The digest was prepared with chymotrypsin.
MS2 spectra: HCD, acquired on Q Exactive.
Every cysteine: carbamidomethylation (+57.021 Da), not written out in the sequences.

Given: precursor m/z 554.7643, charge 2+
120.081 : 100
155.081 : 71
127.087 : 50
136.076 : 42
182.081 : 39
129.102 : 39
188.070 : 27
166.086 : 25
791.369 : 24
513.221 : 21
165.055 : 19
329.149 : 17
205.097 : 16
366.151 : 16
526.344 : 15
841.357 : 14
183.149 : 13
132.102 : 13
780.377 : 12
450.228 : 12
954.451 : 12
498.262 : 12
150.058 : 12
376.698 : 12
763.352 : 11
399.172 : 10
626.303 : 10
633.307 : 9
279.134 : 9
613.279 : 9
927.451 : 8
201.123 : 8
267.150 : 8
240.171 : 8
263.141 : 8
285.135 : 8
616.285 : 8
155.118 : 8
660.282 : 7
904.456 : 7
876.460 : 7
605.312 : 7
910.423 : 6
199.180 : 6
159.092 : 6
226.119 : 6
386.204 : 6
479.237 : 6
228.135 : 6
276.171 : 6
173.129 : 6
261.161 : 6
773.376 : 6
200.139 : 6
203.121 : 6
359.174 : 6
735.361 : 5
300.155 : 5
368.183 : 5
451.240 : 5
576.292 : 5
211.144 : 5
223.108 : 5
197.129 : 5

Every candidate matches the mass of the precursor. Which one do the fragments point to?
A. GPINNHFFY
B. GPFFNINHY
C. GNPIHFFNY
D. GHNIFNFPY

A
How many b and y ions does each candidate match? 9 for A, 4 for B, 2 for C and 3 for D.

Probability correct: 99%
What each peak is: 120.081 [immonium F], 155.081 [b2], 127.087 [a2], 136.076 [immonium Y], 182.081 [y1], 513.221 [internal NNHF], 329.149 [y2], 366.151 [internal NNH], 841.357 [y6], 183.149 [internal PI-CO], 780.377 [b7], 954.451 [y7], 763.352 [b7-NH3], 633.307 [b6], 613.279 [y4], 927.451 [b8], 240.171 [a3], 285.135 [internal HF], 616.285 [b6-NH3], 605.312 [a6], 910.423 [b8-NH3], 479.237 [internal INNH], 228.135 [internal IN], 200.139 [internal IN-CO], 576.292 [internal PINNH], 211.144 [internal PI]